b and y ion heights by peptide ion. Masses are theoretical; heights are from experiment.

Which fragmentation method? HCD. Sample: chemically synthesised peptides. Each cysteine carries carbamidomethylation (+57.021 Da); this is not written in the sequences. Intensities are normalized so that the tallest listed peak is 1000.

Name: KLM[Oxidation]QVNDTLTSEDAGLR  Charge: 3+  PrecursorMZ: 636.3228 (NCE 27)
175.119,"60" [y1] 242.186,"20" [b2] 288.203,"20" [y2] 345.224,"90" [y3] 374.185,"30" [y7²⁺]
389.222,"60" [b3] 416.262,"190" [y4] 423.213,"50" [b7²⁺] 424.709,"110" [y8²⁺] 473.737,"270" [b8²⁺]
481.251,"20" [y9²⁺] 517.280,"50" [b4] 530.279,"30" [b9²⁺] 531.289,"290" [y5] 580.803,"170" [b10²⁺]
616.349,"130" [b5] 624.319,"130" [b11²⁺] 660.331,"310" [y6] 730.392,"70" [b6] 747.363,"640" [y7]
845.419,"160" [b7] 848.411,"1000" [y8] 946.466,"370" [b8] 961.495,"170" [y9] 1059.550,"170" [b9]
1062.543,"20" [y10] 1160.598,"30" [b10]

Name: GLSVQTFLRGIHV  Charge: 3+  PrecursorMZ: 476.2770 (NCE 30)
118.086,"30" [y1] 171.113,"320" [b2] 255.145,"330" [y2] 258.145,"80" [b3] 421.256,"40" [y7²⁺]
425.251,"50" [y4] 471.780,"150" [y8²⁺] 535.809,"570" [y9²⁺] 585.343,"200" [y10²⁺] 628.859,"1000" [y11²⁺]
694.436,"100" [y6] 841.504,"130" [y7] 942.552,"250" [y8] 1002.573,"220" [b9] 1070.611,"150" [y9]

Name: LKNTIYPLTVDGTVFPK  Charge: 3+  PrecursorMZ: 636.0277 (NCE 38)
147.113,"180" [y1] 242.186,"90" [b2] 244.166,"1000" [y2] 356.229,"50" [b3] 391.234,"520" [y3]
415.742,"30" [b7²⁺] 457.277,"90" [b4] 490.302,"70" [y4] 570.361,"120" [b5] 591.350,"30" [y5]
648.372,"300" [y6] 733.424,"240" [b6] 763.398,"430" [y7] 830.477,"40" [b7] 862.467,"180" [y8]
943.561,"30" [b8] 963.515,"220" [y9] 1076.599,"40" [y10] 1173.651,"20" [y11]

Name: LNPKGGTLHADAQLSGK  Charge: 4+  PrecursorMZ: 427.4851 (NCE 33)
146.087,"20" [y3²⁺] 147.113,"400" [y1] 202.629,"20" [y4²⁺] 204.134,"660" [y2] 228.134,"340" [b2]
291.166,"1000" [y3] 404.250,"420" [y4] 459.761,"30" [b9²⁺] 461.584,"40" [y14³⁺] 463.738,"210" [y9²⁺]
493.935,"190" [y15³⁺] 495.280,"20" [b10²⁺] 520.280,"30" [y10²⁺] 552.793,"240" [b11²⁺] 570.804,"20" [y11²⁺]
588.312,"150" [b12²⁺] 599.315,"20" [y12²⁺] 603.346,"130" [y6] 627.826,"430" [y13²⁺] 668.373,"100" [b7]
691.873,"230" [y14²⁺] 718.373,"170" [y7] 789.410,"350" [y8] 926.469,"140" [y9]

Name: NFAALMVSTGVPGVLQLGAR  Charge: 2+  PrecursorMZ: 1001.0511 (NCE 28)
175.119,"20" [y1] 262.119,"80" [b2] 303.178,"50" [y3] 333.156,"120" [b3] 404.193,"150" [b4]
416.262,"20" [y4] 517.277,"170" [b5] 544.320,"20" [y5] 648.317,"150" [b6] 657.404,"70" [y6]
747.386,"150" [b7] 834.418,"50" [b8] 910.547,"1000" [y9] 992.487,"140" [b10] 1009.615,"110" [y10]
1066.637,"300" [y11] 1091.555,"70" [b11] 1167.684,"150" [y12] 1254.716,"400" [y13] 1353.785,"200" [y14]
1484.825,"110" [y15]

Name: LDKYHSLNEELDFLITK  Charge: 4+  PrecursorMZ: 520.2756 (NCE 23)
147.113,"50" [y1] 229.118,"80" [b2] 237.668,"40" [y4²⁺] 248.160,"110" [y2] 311.202,"80" [y5²⁺]
361.245,"300" [y3] 367.517,"10" [b9³⁺] 368.716,"40" [y6²⁺] 410.531,"40" [b10³⁺] 425.258,"70" [y7²⁺]
474.329,"220" [y4] 486.251,"50" [b8²⁺] 486.568,"20" [b12³⁺] 520.277,"480" [b4] 550.772,"370" [b9²⁺]
615.293,"1000" [b10²⁺] 621.397,"280" [y5] 657.336,"50" [b5] 671.836,"110" [b11²⁺] 729.349,"450" [b12²⁺]
736.424,"500" [y6] 802.883,"180" [b13²⁺] 849.508,"140" [y7] 859.425,"60" [b14²⁺]

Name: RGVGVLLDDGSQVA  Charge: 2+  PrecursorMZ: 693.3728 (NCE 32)
189.123,"370" [y2] 313.198,"70" [b3] 317.182,"40" [y3] 348.232,"160" [b7²⁺] 370.220,"40" [b4]
405.745,"60" [b8²⁺] 463.259,"120" [b9²⁺] 469.288,"590" [b5] 491.769,"180" [b10²⁺] 535.285,"180" [b11²⁺]
582.372,"770" [b6] 599.315,"40" [b12²⁺] 648.849,"150" [b13²⁺] 695.456,"760" [b7] 810.483,"450" [b8]
925.510,"390" [b9] 982.532,"390" [b10] 1069.564,"380" [b11] 1197.622,"1000" [b12]